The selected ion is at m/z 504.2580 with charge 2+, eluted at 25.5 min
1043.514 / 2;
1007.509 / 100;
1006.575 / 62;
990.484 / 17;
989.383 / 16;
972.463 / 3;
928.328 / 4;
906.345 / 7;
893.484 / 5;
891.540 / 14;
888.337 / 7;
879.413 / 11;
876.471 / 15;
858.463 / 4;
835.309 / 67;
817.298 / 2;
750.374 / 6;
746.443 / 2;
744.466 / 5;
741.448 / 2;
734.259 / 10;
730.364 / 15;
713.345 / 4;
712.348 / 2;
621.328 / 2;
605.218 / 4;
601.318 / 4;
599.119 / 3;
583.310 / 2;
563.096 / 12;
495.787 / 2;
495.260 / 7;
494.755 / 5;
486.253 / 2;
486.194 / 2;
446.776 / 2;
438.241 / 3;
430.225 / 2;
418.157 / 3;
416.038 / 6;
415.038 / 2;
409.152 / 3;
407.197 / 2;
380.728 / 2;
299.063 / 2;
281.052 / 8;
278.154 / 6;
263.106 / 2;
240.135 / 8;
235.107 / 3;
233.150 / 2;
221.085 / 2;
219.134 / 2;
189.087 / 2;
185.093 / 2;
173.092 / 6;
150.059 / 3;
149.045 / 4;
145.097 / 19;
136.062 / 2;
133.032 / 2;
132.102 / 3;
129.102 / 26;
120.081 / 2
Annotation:
precursor 1007.51
b6 730.36
y7 879.41
b2-18 240.14
precursor-18^2+ 495.26
y2 278.15
y6 750.37
b6-17 713.35
b7 858.46
b5 601.32
y1 150.06
b6-18 712.35
b5-18 583.31
y3 407.20
y5 621.33
Plausible peptides:
1) KEETIEKM, highly likely
Mods: none | Molecular formula: C42H74N10O16S | Bond coverage: 6 of 7 | Protein match: Large ribosomal subunit protein uL24 (RPL26, P61254) | Protein positions: 136-143 | Residues the ladder does not order: T4-I5

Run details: The sample comes from Homo sapiens. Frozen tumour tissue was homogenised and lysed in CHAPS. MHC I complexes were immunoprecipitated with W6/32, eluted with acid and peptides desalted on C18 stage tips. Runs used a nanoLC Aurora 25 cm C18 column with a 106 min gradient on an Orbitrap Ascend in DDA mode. Recorded for this sample: material: primary tumor tissue (large intestine); clinical group: colorectal adenocarcinoma; extract: HLA class I peptides (W6/32 immunoprecipitation). Which protease was used? None; the peptides were measured undigested. Analysis was carried out on Orbitrap Ascend.